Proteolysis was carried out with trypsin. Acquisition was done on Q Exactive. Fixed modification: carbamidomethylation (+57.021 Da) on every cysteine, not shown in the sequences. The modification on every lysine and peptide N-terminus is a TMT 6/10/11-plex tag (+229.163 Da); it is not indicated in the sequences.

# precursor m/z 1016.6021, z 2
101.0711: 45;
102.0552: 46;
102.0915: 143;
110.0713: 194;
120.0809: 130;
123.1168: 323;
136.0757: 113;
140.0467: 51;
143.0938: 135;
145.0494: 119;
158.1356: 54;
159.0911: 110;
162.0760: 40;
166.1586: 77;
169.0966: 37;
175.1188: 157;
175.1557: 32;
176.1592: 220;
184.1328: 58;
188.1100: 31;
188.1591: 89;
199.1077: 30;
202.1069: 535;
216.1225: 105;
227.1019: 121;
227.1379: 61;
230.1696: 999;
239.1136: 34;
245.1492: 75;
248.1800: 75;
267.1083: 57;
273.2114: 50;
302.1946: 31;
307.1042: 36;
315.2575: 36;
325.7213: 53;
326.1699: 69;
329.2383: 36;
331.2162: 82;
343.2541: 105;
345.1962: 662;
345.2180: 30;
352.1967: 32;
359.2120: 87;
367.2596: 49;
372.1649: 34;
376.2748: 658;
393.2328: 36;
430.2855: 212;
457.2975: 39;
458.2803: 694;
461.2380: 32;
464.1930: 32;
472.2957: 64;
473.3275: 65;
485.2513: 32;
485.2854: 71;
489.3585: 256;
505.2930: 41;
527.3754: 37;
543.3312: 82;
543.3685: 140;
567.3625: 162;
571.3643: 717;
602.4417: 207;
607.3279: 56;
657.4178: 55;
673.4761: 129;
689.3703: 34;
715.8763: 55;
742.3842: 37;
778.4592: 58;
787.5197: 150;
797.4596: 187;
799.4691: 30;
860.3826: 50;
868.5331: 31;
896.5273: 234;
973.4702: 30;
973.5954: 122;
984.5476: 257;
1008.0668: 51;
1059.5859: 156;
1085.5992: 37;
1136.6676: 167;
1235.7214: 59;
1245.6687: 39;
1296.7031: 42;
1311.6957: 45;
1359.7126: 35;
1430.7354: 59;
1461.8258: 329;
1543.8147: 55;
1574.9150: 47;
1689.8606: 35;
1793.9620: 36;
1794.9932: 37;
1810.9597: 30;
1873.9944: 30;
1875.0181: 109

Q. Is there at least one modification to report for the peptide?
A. No modification to report.

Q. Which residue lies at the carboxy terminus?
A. Lysine, i.e. K.

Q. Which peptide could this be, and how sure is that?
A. DILPEVYWNALIK
P(correct): 99%
Could also be: none

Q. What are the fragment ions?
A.
102.0552 Imm-E
136.0757 Imm-Y
159.0911 Imm-W
199.1077 int PE-CO
227.1019 int PE
230.1696 tag ion
326.1699 int PEV
345.1962 b1
372.1649 int WNA
376.2748 y1
430.2855 a2
458.2803 b2
464.1930 int YWN
485.2513 int WNAL
489.3585 y2
543.3685 a3
571.3643 b3
602.4417 y3
673.4761 y4
787.5197 y5
797.4596 b5
868.5331 a6
896.5273 b6
973.5954 y6
1059.5859 b7
1136.6676 y7
1235.7214 y8
1245.6687 b8
1359.7126 b9
1430.7354 b10
1461.8258 y10
1574.9150 y11